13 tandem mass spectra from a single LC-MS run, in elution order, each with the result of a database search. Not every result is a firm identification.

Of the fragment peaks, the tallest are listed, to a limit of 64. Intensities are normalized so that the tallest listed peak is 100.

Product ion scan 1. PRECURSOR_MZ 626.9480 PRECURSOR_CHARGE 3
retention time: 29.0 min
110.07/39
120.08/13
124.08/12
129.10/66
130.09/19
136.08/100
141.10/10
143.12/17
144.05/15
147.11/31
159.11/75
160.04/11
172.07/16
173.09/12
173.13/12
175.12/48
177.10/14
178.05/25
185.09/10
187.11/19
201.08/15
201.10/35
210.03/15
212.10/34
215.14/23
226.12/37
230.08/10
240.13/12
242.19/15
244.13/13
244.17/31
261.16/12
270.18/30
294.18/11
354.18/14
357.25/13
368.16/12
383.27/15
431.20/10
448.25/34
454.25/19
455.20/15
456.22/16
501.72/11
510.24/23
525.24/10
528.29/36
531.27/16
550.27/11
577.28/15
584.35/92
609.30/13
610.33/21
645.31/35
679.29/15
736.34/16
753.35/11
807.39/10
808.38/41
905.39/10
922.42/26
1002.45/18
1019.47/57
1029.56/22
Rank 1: GNPQQNGYPNYNNNQR selected as M+1, probability 0.98
Intensity explained: 29%; Observed mass: 1877.822 Da (M+1 peak); Order not fixed by the main ion series: G1-N2, P3-Q5, N6-Y8, N13-Q15
Interpreted peaks:
110.07/39 ?
120.08/13 ?
124.08/12 ?
129.10/66 ?
130.09/19 ?
136.08/100 Y immonium
141.10/10 ?
143.12/17 ?
144.05/15 ?
147.11/31 ?
159.11/75 ?
160.04/11 ?
172.07/16 b2
173.09/12 ?
173.13/12 ?
175.12/48 y1
177.10/14 ?
178.05/25 ?
185.09/10 ?
187.11/19 ?
201.08/15 ?
201.10/35 ?
210.03/15 ?
212.10/34 ?
215.14/23 ?
226.12/37 ?
230.08/10 ?
240.13/12 ?
242.19/15 ?
244.13/13 ?
244.17/31 ?
261.16/12 ?
270.18/30 ?
294.18/11 ?
354.18/14 int PQQ
357.25/13 ?
368.16/12 ?
383.27/15 ?
431.20/10 ?
448.25/34 ?
454.25/19 ?
455.20/15 ?
456.22/16 ?
501.72/11 y8-17(2+)
510.24/23 y8(2+)
525.24/10 b5
528.29/36 ?
531.27/16 y4
550.27/11 ?
577.28/15 ?
584.35/92 ?
609.30/13 ?
610.33/21 ?
645.31/35 y5
679.29/15 b7-17
736.34/16 ?
753.35/11 ?
807.39/10 ?
808.38/41 y6
905.39/10 y7-17
922.42/26 y7
1002.45/18 y8-17
1019.47/57 y8
1029.56/22 ?

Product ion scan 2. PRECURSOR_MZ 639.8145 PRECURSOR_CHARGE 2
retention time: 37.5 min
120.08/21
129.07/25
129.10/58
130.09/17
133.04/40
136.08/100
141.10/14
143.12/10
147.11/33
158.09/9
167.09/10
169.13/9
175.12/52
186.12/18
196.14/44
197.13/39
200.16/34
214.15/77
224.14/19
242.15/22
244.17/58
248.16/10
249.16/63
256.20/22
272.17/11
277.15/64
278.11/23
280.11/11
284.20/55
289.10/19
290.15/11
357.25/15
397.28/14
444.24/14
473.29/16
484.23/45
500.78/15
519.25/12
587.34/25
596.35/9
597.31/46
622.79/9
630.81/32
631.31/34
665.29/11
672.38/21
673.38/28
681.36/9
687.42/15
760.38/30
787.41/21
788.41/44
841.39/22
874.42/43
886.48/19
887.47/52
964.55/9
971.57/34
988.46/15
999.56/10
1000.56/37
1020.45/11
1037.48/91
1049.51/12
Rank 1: QIYNYIH(+57.02)DR, probability 0.70
Observed mass: 1277.614 Da
Interpreted peaks:
120.08/21 ?
129.07/25 ?
129.10/58 ?
130.09/17 ?
133.04/40 ?
136.08/100 Y immonium
141.10/14 ?
143.12/10 ?
147.11/33 ?
158.09/9 y1-17
167.09/10 ?
169.13/9 ?
175.12/52 y1
186.12/18 ?
196.14/44 ?
197.13/39 ?
200.16/34 ?
214.15/77 a2
224.14/19 b2-18
242.15/22 b2
244.17/58 ?
248.16/10 ?
249.16/63 ?
256.20/22 ?
272.17/11 ?
277.15/64 ?
278.11/23 ?
280.11/11 ?
284.20/55 ?
289.10/19 ?
290.15/11 y2
357.25/15 ?
397.28/14 ?
444.24/14 ?
473.29/16 ?
484.23/45 y3
500.78/15 ?
519.25/12 ?
587.34/25 ?
596.35/9 ?
597.31/46 y4
622.79/9 ?
630.81/32 p-18(2+)
631.31/34 p-17(2+)
665.29/11 b5-17
672.38/21 ?
673.38/28 ?
681.36/9 ?
687.42/15 ?
760.38/30 y5
787.41/21 ?
788.41/44 ?
841.39/22 ?
874.42/43 y6
886.48/19 ?
887.47/52 ?
964.55/9 ?
971.57/34 ?
988.46/15 ?
999.56/10 ?
1000.56/37 ?
1020.45/11 y7-17
1037.48/91 y7
1049.51/12 ?

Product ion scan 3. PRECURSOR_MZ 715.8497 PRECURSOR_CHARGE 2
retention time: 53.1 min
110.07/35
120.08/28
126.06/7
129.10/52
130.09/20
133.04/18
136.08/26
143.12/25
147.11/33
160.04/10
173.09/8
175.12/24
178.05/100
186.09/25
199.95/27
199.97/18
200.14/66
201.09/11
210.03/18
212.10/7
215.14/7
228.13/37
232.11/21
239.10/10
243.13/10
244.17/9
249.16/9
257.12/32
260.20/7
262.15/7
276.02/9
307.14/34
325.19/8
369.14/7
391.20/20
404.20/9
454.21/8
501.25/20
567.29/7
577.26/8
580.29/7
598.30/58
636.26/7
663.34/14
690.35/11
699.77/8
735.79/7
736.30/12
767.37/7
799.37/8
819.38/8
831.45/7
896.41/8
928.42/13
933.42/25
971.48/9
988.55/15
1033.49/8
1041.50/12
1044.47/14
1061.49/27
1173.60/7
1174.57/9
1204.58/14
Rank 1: ANALQNELE(+57.02)ESR, probability 0.65; or ANALQNELEE(+57.02)SR, probability 0.10
Observed mass: 1429.685 Da
Interpreted peaks, taking the likeliest candidate:
110.07/35 ?
120.08/28 ?
126.06/7 ?
129.10/52 ?
130.09/20 ?
133.04/18 ?
136.08/26 ?
143.12/25 ?
147.11/33 ?
160.04/10 ?
173.09/8 ?
175.12/24 y1
178.05/100 ?
186.09/25 b2
199.95/27 ?
199.97/18 ?
200.14/66 ?
201.09/11 ?
210.03/18 ?
212.10/7 ?
215.14/7 ?
228.13/37 ?
232.11/21 ?
239.10/10 ?
243.13/10 ?
244.17/9 ?
249.16/9 ?
257.12/32 b3
260.20/7 ?
262.15/7 y2
276.02/9 ?
307.14/34 ?
325.19/8 ?
369.14/7 ?
391.20/20 y3
404.20/9 ?
454.21/8 ?
501.25/20 ?
567.29/7 ?
577.26/8 y4
580.29/7 ?
598.30/58 ?
636.26/7 ?
663.34/14 ?
690.35/11 y5
699.77/8 ?
735.79/7 ?
736.30/12 ?
767.37/7 ?
799.37/8 ?
819.38/8 y6
831.45/7 ?
896.41/8 ?
928.42/13 ?
933.42/25 y7
971.48/9 ?
988.55/15 ?
1033.49/8 ?
1041.50/12 ?
1044.47/14 y8-17
1061.49/27 y8
1173.60/7 ?
1174.57/9 y9
1204.58/14 ?

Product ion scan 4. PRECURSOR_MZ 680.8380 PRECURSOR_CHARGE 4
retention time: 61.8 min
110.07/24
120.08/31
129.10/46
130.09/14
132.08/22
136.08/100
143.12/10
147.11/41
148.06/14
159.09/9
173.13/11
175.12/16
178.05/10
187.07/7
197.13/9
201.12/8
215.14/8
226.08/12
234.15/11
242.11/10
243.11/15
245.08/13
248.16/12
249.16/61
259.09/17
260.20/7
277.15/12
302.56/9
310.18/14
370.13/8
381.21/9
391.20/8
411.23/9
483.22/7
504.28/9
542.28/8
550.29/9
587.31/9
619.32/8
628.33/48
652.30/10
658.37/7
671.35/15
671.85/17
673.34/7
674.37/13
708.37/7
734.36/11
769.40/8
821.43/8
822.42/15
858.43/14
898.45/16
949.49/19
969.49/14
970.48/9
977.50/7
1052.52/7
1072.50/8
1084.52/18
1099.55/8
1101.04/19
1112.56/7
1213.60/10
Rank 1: YINQPSYYKDHVEIAHNYHLSK selected as M+1, probability 0.90
Intensity explained: 39%; Observed mass: 2719.323 Da (M+1 peak); Order not fixed by the main ion series: Y1-I2, S6-I14, H16-L20
Interpreted peaks:
110.07/24 H immonium
120.08/31 ?
129.10/46 y1-18
130.09/14 y1-17
132.08/22 ?
136.08/100 Y immonium
143.12/10 ?
147.11/41 y1
148.06/14 ?
159.09/9 ?
173.13/11 ?
175.12/16 ?
178.05/10 ?
187.07/7 ?
197.13/9 ?
201.12/8 ?
215.14/8 ?
226.08/12 ?
234.15/11 y2
242.11/10 ?
243.11/15 ?
245.08/13 ?
248.16/12 ?
249.16/61 a2
259.09/17 ?
260.20/7 ?
277.15/12 b2
302.56/9 ?
310.18/14 ?
370.13/8 ?
381.21/9 ?
391.20/8 b3
411.23/9 ?
483.22/7 ?
504.28/9 ?
542.28/8 ?
550.29/9 ?
587.31/9 ?
619.32/8 ?
628.33/48 ?
652.30/10 ?
658.37/7 ?
671.35/15 ?
671.85/17 ?
673.34/7 ?
674.37/13 ?
708.37/7 ?
734.36/11 y18(3+)
769.40/8 ?
821.43/8 ?
822.42/15 ?
858.43/14 ?
898.45/16 y7
949.49/19 ?
969.49/14 y8
970.48/9 ?
977.50/7 ?
1052.52/7 y17(2+)
1072.50/8 ?
1084.52/18 ?
1099.55/8 ?
1101.04/19 y18(2+)
1112.56/7 ?
1213.60/10 ?

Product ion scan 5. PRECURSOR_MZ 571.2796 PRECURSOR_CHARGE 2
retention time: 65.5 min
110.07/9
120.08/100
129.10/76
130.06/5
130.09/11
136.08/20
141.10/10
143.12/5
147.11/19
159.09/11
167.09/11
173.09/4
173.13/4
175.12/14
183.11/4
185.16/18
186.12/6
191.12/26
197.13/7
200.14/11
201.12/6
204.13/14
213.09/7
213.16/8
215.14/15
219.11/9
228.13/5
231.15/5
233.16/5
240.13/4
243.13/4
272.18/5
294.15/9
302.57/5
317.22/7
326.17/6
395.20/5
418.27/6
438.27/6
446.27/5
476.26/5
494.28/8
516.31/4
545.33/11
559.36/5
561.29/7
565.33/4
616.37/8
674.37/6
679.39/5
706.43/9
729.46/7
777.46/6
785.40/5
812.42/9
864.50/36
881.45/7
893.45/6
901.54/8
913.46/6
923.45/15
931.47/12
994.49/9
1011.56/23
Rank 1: unknown
Observed mass: 1140.545 Da

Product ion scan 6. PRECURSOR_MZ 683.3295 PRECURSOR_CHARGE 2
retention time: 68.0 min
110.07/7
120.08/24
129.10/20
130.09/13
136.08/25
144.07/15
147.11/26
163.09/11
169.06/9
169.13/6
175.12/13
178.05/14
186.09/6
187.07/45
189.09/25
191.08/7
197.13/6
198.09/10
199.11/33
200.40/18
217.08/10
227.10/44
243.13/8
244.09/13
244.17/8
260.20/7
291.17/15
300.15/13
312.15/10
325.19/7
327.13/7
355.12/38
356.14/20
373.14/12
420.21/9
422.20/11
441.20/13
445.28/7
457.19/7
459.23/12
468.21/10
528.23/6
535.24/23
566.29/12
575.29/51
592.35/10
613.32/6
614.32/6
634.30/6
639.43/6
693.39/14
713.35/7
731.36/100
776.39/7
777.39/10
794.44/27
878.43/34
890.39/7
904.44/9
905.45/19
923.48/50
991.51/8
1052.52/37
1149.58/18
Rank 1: EGGELFPVDESGK selected as M+2, probability 0.90
Intensity explained: 42%; Observed mass: 1364.644 Da (M+2 peak); Order not fixed by the main ion series: E1-G2, S11-G12
Interpreted peaks:
110.07/7 ?
120.08/24 F immonium
129.10/20 y1-18
130.09/13 y1-17
136.08/25 ?
144.07/15 ?
147.11/26 y1
163.09/11 ?
169.06/9 b2-18
169.13/6 ?
175.12/13 ?
178.05/14 ?
186.09/6 ?
187.07/45 b2
189.09/25 ?
191.08/7 ?
197.13/6 ?
198.09/10 ?
199.11/33 ?
200.40/18 ?
217.08/10 ?
227.10/44 ?
243.13/8 ?
244.09/13 b3
244.17/8 ?
260.20/7 ?
291.17/15 y3
300.15/13 int GEL
312.15/10 int PVD
325.19/7 ?
327.13/7 ?
355.12/38 b4-18
356.14/20 ?
373.14/12 b4
420.21/9 y4
422.20/11 ?
441.20/13 int PVDE
445.28/7 ?
457.19/7 ?
459.23/12 ?
468.21/10 b5-18
528.23/6 int PVDES
535.24/23 y5
566.29/12 ?
575.29/51 ?
592.35/10 ?
613.32/6 ?
614.32/6 ?
634.30/6 y6
639.43/6 ?
693.39/14 ?
713.35/7 y7-18
731.36/100 y7
776.39/7 ?
777.39/10 ?
794.44/27 ?
878.43/34 y8
890.39/7 ?
904.44/9 ?
905.45/19 ?
923.48/50 ?
991.51/8 y9
1052.52/37 ?
1149.58/18 ?

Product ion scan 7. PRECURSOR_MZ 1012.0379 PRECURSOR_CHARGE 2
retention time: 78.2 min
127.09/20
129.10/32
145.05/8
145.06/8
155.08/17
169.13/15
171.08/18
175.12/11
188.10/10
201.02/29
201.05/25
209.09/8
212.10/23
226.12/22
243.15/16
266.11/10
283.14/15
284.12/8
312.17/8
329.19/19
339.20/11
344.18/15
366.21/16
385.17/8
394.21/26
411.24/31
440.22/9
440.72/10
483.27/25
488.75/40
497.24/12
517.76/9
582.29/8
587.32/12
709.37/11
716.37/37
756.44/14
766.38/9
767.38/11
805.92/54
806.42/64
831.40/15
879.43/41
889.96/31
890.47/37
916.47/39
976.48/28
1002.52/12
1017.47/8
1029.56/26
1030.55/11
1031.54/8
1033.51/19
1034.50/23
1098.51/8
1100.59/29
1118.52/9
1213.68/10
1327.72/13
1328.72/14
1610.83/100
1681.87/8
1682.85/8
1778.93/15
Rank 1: KNPAPGENLAIC(+57.02)GGSLIGPR selected as M+2, probability 0.99
Intensity explained: 51%; Observed mass: 2022.061 Da (M+2 peak); Order not fixed by the main ion series: K1-N2, P5-E7, G13-I17, G18-P19
Interpreted peaks:
127.09/20 ?
129.10/32 ?
145.05/8 ?
145.06/8 ?
155.08/17 ?
169.13/15 ?
171.08/18 ?
175.12/11 y1
188.10/10 ?
201.02/29 ?
201.05/25 ?
209.09/8 ?
212.10/23 ?
226.12/22 b2-17
243.15/16 b2
266.11/10 int PGE-18
283.14/15 int NPA
284.12/8 int PGE
312.17/8 y3-17
329.19/19 y3
339.20/11 ?
344.18/15 ?
366.21/16 ?
385.17/8 ?
394.21/26 b4-17
411.24/31 b4
440.22/9 ?
440.72/10 ?
483.27/25 ?
488.75/40 ?
497.24/12 ?
517.76/9 ?
582.29/8 int PGENLA
587.32/12 ?
709.37/11 ?
716.37/37 ?
756.44/14 y8
766.38/9 ?
767.38/11 ?
805.92/54 y16(2+)
806.42/64 y16(2+) isotope
831.40/15 ?
879.43/41 ?
889.96/31 y18(2+)
890.47/37 y18(2+) isotope
916.47/39 y9
976.48/28 ?
1002.52/12 p-17(2+)
1017.47/8 ?
1029.56/26 y10
1030.55/11 ?
1031.54/8 ?
1033.51/19 ?
1034.50/23 ?
1098.51/8 ?
1100.59/29 y11
1118.52/9 ?
1213.68/10 y12
1327.72/13 y13
1328.72/14 y13 isotope
1610.83/100 y16
1681.87/8 y17
1682.85/8 ?
1778.93/15 y18

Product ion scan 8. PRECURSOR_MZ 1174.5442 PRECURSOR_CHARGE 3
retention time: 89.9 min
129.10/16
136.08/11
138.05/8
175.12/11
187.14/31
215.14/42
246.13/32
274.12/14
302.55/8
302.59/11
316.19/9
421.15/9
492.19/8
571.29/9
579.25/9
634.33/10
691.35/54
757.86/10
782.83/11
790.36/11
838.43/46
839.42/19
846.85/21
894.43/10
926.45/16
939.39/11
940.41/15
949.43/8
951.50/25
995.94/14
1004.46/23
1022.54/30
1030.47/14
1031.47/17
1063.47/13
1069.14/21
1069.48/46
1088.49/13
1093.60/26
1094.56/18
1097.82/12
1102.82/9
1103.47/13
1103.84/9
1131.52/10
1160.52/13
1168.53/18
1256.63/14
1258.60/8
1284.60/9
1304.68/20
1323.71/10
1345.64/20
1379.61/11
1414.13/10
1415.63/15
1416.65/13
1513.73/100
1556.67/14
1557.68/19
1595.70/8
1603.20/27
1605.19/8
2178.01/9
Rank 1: TLTPGSHAEHEGKPYC(+57.02)NQPC(+57.02)YAALFGPTGFGR selected as M+1, probability 0.99
Intensity explained: 63%; Observed mass: 3520.611 Da (M+1 peak); Order not fixed by the main ion series: T1-L2, P4-H7, A8-E9, G12-K13, P14-N17, P27-G31
Interpreted peaks:
129.10/16 ?
136.08/11 Y immonium
138.05/8 ?
175.12/11 y1
187.14/31 a2
215.14/42 b2
246.13/32 ?
274.12/14 ?
302.55/8 ?
302.59/11 ?
316.19/9 b3
421.15/9 int PYC(+57.02)
492.19/8 int PC(+57.02)YA
571.29/9 ?
579.25/9 int PGSHAE
634.33/10 y6
691.35/54 y7
757.86/10 ?
782.83/11 ?
790.36/11 ?
838.43/46 y8
839.42/19 ?
846.85/21 ?
894.43/10 b9
926.45/16 ?
939.39/11 ?
940.41/15 b17(2+)
949.43/8 y17-18(2+)
951.50/25 y9
995.94/14 b18-17(2+)
1004.46/23 b18(2+)
1022.54/30 y10
1030.47/14 ?
1031.47/17 b10
1063.47/13 ?
1069.14/21 y29(3+)
1069.48/46 y29(3+) isotope
1088.49/13 y19(2+)
1093.60/26 y11
1094.56/18 ?
1097.82/12 ?
1102.82/9 ?
1103.47/13 ?
1103.84/9 ?
1131.52/10 ?
1160.52/13 b11
1168.53/18 p-17(3+)
1256.63/14 y12
1258.60/8 ?
1284.60/9 ?
1304.68/20 ?
1323.71/10 ?
1345.64/20 b13
1379.61/11 ?
1414.13/10 y25(2+)
1415.63/15 b25(2+)
1416.65/13 y13
1513.73/100 y14
1556.67/14 ?
1557.68/19 ?
1595.70/8 ?
1603.20/27 y29(2+)
1605.19/8 ?
2178.01/9 ?

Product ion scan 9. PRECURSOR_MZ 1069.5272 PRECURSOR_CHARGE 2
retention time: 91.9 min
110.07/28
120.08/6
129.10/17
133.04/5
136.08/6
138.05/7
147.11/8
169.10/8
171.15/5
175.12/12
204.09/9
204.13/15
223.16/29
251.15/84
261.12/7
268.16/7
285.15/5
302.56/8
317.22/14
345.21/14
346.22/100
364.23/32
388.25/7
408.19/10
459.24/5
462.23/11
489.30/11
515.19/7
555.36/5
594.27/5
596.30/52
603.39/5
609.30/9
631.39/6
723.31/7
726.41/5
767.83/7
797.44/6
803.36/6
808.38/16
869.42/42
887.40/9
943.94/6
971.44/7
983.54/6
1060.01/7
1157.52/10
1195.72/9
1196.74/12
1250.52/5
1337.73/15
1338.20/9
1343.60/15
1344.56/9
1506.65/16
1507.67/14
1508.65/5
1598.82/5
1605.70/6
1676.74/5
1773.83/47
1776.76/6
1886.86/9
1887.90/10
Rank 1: HLLPAVYGEWYPDHHFR selected as M+1, probability 0.99
Intensity explained: 60%; Observed mass: 2137.040 Da (M+1 peak); Order not fixed by the main ion series: H1-L2, G8-E9, P12-D13, H15-F16
Interpreted peaks:
110.07/28 H immonium
120.08/6 F immonium
129.10/17 ?
133.04/5 ?
136.08/6 Y immonium
138.05/7 ?
147.11/8 ?
169.10/8 int PA
171.15/5 ?
175.12/12 y1
204.09/9 ?
204.13/15 ?
223.16/29 a2
251.15/84 b2
261.12/7 int YP
268.16/7 int PAV
285.15/5 ?
302.56/8 ?
317.22/14 ?
345.21/14 ?
346.22/100 b3-18
364.23/32 b3
388.25/7 ?
408.19/10 ?
459.24/5 y3
462.23/11 ?
489.30/11 ?
515.19/7 ?
555.36/5 ?
594.27/5 ?
596.30/52 y4
603.39/5 ?
609.30/9 ?
631.39/6 b6
723.31/7 ?
726.41/5 ?
767.83/7 ?
797.44/6 ?
803.36/6 y12(2+)
808.38/16 y6
869.42/42 ?
887.40/9 y14(2+)
943.94/6 y15(2+)
971.44/7 y7
983.54/6 ?
1060.01/7 p-18(2+)
1157.52/10 y8
1195.72/9 ?
1196.74/12 ?
1250.52/5 ?
1337.73/15 ?
1338.20/9 ?
1343.60/15 y10
1344.56/9 ?
1506.65/16 y11
1507.67/14 ?
1508.65/5 ?
1598.82/5 ?
1605.70/6 y12
1676.74/5 y13
1773.83/47 y14
1776.76/6 ?
1886.86/9 ?
1887.90/10 ?

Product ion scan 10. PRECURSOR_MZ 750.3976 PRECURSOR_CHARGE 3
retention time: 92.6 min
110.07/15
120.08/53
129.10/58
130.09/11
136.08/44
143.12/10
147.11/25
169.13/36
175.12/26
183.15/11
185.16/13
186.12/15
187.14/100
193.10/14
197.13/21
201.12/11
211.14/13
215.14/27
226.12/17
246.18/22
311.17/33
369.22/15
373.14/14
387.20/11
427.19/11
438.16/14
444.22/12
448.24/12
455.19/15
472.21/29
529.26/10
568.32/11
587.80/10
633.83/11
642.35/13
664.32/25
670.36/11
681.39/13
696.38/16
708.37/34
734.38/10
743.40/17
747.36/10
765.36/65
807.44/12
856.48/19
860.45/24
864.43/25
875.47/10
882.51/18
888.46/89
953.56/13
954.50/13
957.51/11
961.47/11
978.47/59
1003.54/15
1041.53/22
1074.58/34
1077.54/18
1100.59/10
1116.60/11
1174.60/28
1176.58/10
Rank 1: TIGEDKVIFAPVNVTSESDVK selected as M+1, probability 0.99
Intensity explained: 49%; Observed mass: 2248.171 Da (M+1 peak); Order not fixed by the main ion series: T1-I2, G3-V7, S16-E17, S18-D19
Interpreted peaks:
110.07/15 ?
120.08/53 F immonium
129.10/58 y1-18
130.09/11 y1-17
136.08/44 ?
143.12/10 ?
147.11/25 y1
169.13/36 ?
175.12/26 ?
183.15/11 ?
185.16/13 ?
186.12/15 ?
187.14/100 a2
193.10/14 ?
197.13/21 b2-18
201.12/11 int VT
211.14/13 ?
215.14/27 b2
226.12/17 ?
246.18/22 y2
311.17/33 int PVN
369.22/15 ?
373.14/14 ?
387.20/11 ?
427.19/11 ?
438.16/14 ?
444.22/12 ?
448.24/12 y4
455.19/15 ?
472.21/29 ?
529.26/10 ?
568.32/11 ?
587.80/10 y11(2+)
633.83/11 ?
642.35/13 ?
664.32/25 y6
670.36/11 ?
681.39/13 ?
696.38/16 ?
708.37/34 ?
734.38/10 ?
743.40/17 b7
747.36/10 y7-18
765.36/65 y7
807.44/12 ?
856.48/19 b8
860.45/24 ?
864.43/25 y8
875.47/10 ?
882.51/18 ?
888.46/89 ?
953.56/13 ?
954.50/13 ?
957.51/11 ?
961.47/11 ?
978.47/59 y9
1003.54/15 b9
1041.53/22 ?
1074.58/34 b10
1077.54/18 y10
1100.59/10 ?
1116.60/11 ?
1174.60/28 y11
1176.58/10 ?

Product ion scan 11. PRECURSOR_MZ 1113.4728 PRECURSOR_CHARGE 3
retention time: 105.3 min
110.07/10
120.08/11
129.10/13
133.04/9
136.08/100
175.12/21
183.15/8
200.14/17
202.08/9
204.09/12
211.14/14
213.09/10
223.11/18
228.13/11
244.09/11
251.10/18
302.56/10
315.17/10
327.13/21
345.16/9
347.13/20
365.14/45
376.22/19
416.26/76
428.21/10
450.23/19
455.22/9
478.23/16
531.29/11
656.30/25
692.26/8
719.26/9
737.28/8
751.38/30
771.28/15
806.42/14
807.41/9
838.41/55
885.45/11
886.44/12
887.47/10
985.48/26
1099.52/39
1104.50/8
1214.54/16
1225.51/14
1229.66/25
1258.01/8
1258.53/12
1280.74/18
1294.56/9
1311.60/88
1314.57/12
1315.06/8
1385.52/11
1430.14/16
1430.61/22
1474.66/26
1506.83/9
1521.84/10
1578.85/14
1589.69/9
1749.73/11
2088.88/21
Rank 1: YSNLC(+57.02)ALC(+57.02)EHPEIC(+57.02)DYPDNFSGYDGALR selected as M+2, probability 0.99
Intensity explained: 71%; Observed mass: 3337.397 Da (M+2 peak); Order not fixed by the main ion series: Y1-S2, C5-A6, C8-H10, P11-I13, G22-Y23, G25-L27
Interpreted peaks:
110.07/10 H immonium
120.08/11 F immonium
129.10/13 ?
133.04/9 C(cam) immonium
136.08/100 Y immonium
175.12/21 y1
183.15/8 ?
200.14/17 int NL-28
202.08/9 int SN
204.09/12 ?
211.14/14 ?
213.09/10 int PD
223.11/18 a2
228.13/11 int NL
244.09/11 int DGA
251.10/18 b2
302.56/10 ?
315.17/10 int SNL
327.13/21 int PDN
345.16/9 int LC(+57.02)A
347.13/20 b3-18
365.14/45 b3
376.22/19 ?
416.26/76 y4
428.21/10 ?
450.23/19 a4
455.22/9 ?
478.23/16 b4
531.29/11 y5
656.30/25 y12(2+)
692.26/8 b6-17
719.26/9 ?
737.28/8 ?
751.38/30 y7
771.28/15 ?
806.42/14 ?
807.41/9 ?
838.41/55 y8
885.45/11 ?
886.44/12 ?
887.47/10 ?
985.48/26 y9
1099.52/39 y10
1104.50/8 ?
1214.54/16 y11
1225.51/14 ?
1229.66/25 ?
1258.01/8 y21(2+)
1258.53/12 ?
1280.74/18 ?
1294.56/9 y12-17
1311.60/88 y12
1314.57/12 y22(2+)
1315.06/8 ?
1385.52/11 ?
1430.14/16 ?
1430.61/22 ?
1474.66/26 y13
1506.83/9 ?
1521.84/10 ?
1578.85/14 ?
1589.69/9 y14
1749.73/11 y15
2088.88/21 y18

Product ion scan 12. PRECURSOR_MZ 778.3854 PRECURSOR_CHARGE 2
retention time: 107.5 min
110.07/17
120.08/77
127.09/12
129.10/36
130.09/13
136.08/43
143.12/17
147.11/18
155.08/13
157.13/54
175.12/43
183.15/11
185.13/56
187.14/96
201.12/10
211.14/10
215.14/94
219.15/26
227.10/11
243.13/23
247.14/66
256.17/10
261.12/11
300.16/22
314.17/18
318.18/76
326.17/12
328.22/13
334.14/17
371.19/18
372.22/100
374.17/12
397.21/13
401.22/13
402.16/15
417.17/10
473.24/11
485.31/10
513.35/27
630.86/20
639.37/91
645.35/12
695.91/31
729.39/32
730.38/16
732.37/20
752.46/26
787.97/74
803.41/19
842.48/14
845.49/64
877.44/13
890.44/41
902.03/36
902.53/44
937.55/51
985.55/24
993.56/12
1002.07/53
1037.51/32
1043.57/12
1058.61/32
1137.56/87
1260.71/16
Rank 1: ALADFFSASC(+57.02)LPGAK selected as M+1, probability 0.99
Intensity explained: 28%; Observed mass: 1554.756 Da (M+1 peak); Order not fixed by the main ion series: A1-L2, P12-A14
Interpreted peaks:
110.07/17 ?
120.08/77 F immonium
127.09/12 ?
129.10/36 y1-18
130.09/13 y1-17
136.08/43 ?
143.12/17 ?
147.11/18 y1
155.08/13 ?
157.13/54 a2
175.12/43 ?
183.15/11 ?
185.13/56 b2
187.14/96 ?
201.12/10 y2-17
211.14/10 ?
215.14/94 ?
219.15/26 ?
227.10/11 ?
243.13/23 ?
247.14/66 ?
256.17/10 b3
261.12/11 ?
300.16/22 int LAD
314.17/18 ?
318.18/76 ?
326.17/12 ?
328.22/13 ?
334.14/17 int ADF
371.19/18 b4
372.22/100 y4
374.17/12 ?
397.21/13 ?
401.22/13 ?
402.16/15 ?
417.17/10 ?
473.24/11 ?
485.31/10 y5
513.35/27 ?
630.86/20 ?
639.37/91 ?
645.35/12 y6
695.91/31 ?
729.39/32 ?
730.38/16 ?
732.37/20 y7
752.46/26 ?
787.97/74 ?
803.41/19 y8
842.48/14 ?
845.49/64 ?
877.44/13 ?
890.44/41 y9
902.03/36 ?
902.53/44 ?
937.55/51 ?
985.55/24 ?
993.56/12 ?
1002.07/53 ?
1037.51/32 y10
1043.57/12 ?
1058.61/32 ?
1137.56/87 ?
1260.71/16 ?

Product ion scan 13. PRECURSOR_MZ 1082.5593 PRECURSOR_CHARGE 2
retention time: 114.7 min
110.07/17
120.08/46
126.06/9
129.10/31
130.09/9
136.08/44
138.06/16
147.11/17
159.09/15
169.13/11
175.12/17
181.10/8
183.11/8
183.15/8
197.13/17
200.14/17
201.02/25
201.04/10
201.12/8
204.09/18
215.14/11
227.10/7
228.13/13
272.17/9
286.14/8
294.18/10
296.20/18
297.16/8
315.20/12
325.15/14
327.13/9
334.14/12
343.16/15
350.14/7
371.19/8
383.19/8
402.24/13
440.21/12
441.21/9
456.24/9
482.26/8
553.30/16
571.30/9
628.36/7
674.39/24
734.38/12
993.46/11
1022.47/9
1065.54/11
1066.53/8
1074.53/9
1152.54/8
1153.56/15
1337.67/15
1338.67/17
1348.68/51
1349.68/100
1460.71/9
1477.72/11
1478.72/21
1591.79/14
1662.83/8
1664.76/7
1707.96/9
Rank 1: LTVADALEPVSFEDGETIVR selected as M+3, probability 0.90
Intensity explained: 40%; Observed mass: 2163.104 Da (M+3 peak); Order not fixed by the main ion series: L1-T2, V3-A6, P9-V10, F12-D14, G15-V19
Interpreted peaks:
110.07/17 ?
120.08/46 F immonium
126.06/9 ?
129.10/31 ?
130.09/9 ?
136.08/44 ?
138.06/16 ?
147.11/17 ?
159.09/15 ?
169.13/11 ?
175.12/17 y1
181.10/8 ?
183.11/8 ?
183.15/8 ?
197.13/17 b2-18
200.14/17 ?
201.02/25 ?
201.04/10 ?
201.12/8 ?
204.09/18 ?
215.14/11 b2
227.10/7 ?
228.13/13 ?
272.17/9 ?
286.14/8 int VAD
294.18/10 ?
296.20/18 b3-18
297.16/8 ?
315.20/12 ?
325.15/14 ?
327.13/9 ?
334.14/12 ?
343.16/15 ?
350.14/7 ?
371.19/8 int ADAL
383.19/8 ?
402.24/13 ?
440.21/12 ?
441.21/9 ?
456.24/9 ?
482.26/8 b5-18
553.30/16 b6-18
571.30/9 b6
628.36/7 ?
674.39/24 y6
734.38/12 ?
993.46/11 ?
1022.47/9 ?
1065.54/11 y9
1066.53/8 ?
1074.53/9 ?
1152.54/8 y10
1153.56/15 ?
1337.67/15 ?
1338.67/17 ?
1348.68/51 y12
1349.68/100 y12 isotope
1460.71/9 y13-17
1477.72/11 y13
1478.72/21 y13 isotope
1591.79/14 ?
1662.83/8 ?
1664.76/7 ?
1707.96/9 ?

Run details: The material is from Tenebrio molitor. Sample details: material: ovary; time: 1 days post-eclosion. The protein sample was treated with trypsin for digestion. The instrument in this experiment was Q Exactive HF; ions were fragmented by HCD.